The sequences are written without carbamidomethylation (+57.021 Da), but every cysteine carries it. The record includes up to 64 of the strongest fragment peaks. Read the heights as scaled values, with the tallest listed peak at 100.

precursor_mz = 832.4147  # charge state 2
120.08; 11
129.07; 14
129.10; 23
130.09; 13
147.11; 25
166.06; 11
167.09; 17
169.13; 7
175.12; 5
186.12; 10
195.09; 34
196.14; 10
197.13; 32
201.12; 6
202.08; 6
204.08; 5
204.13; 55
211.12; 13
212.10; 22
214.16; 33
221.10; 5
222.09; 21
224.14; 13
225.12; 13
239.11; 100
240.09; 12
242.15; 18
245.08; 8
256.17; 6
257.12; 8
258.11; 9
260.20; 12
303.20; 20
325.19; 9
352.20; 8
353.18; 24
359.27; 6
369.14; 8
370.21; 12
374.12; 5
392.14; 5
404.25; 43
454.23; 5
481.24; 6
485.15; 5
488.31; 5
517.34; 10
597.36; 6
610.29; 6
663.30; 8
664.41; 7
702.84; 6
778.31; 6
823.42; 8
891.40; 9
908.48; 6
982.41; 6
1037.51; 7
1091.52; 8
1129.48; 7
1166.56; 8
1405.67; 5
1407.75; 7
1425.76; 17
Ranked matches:
1) QLQQEEDEFITVGK - 99%
Calculated mass: 1662.8101 Da
Precursor error: +2.9 ppm
Bond coverage: 11 of 13
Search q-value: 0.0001
Source protein: Protein lilliputian (spat-2, A0A1I6CM95)
Taxon: Caenorhabditis elegans
Residues the ladder does not order: Q1-L2, D7-E8
Identified fragments: 204.13 -> y2; 404.25 -> y4; 214.16 -> a2; 147.11 -> y1; 353.18 -> b3-NH3; 129.10 -> y1-H2O; 303.20 -> y3; 242.15 -> b2; 225.12 -> b2-NH3; 130.09 -> y1-NH3; 224.14 -> b2-H2O; 370.21 -> b3; 120.08 -> Imm-F; 517.34 -> y5; 186.12 -> y2-H2O; 258.11 -> int. QE; 823.42 -> precursor-H2O²⁺; 1166.56 -> y10; 352.20 -> b3-H2O; 245.08 -> int. ED; 257.12 -> int. QQ; 1129.48 -> b9-H2O; 664.41 -> y6; 1037.51 -> y9; 982.41 -> b8-H2O; 908.48 -> y8; 481.24 -> b4-NH3; 201.12 -> int. TV; 702.84 -> y12-H2O²⁺; 392.14 -> int. DEF; 374.12 -> int. EED

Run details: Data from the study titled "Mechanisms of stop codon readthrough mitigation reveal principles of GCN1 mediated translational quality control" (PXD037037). Species in the dataset: Caenorhabditis elegans and Homo sapiens. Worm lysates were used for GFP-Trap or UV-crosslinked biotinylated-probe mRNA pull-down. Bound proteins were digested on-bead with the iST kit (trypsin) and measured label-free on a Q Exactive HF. The peptides come from proteins digested with trypsin. MS instrument: Q Exactive HF | fragmentation: HCD.